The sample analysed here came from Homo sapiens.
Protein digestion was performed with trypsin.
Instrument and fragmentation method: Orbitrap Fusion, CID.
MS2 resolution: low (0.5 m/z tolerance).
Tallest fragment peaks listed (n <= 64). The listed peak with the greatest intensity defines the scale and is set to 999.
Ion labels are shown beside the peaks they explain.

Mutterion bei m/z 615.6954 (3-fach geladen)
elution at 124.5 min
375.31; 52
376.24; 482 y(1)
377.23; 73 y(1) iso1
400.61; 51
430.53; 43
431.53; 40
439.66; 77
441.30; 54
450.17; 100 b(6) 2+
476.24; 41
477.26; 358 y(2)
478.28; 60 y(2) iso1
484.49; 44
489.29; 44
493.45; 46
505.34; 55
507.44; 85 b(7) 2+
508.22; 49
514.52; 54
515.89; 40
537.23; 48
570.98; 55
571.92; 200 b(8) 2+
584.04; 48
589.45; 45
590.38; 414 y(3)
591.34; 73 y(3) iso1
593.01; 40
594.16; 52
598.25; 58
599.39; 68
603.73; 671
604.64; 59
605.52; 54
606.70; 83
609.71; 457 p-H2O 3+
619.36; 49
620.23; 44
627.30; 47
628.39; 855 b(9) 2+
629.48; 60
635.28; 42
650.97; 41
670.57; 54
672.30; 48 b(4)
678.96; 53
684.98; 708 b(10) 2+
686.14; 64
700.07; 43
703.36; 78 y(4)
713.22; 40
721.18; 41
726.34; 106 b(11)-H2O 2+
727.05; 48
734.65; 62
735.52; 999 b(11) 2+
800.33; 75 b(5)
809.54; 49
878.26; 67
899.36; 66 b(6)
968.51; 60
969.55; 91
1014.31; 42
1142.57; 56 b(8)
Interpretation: (+229.16)-EAELQVDQILTK(+229.16)
Confidence: 99%
Lower-ranked matches: none found
Formula: C76[13C]8H143N17[15N]2O26 | Precursor error: -0.9 ppm | Share of listed intensity explained: 64% | Species: Homo sapiens | Order taken from the database: E1-L4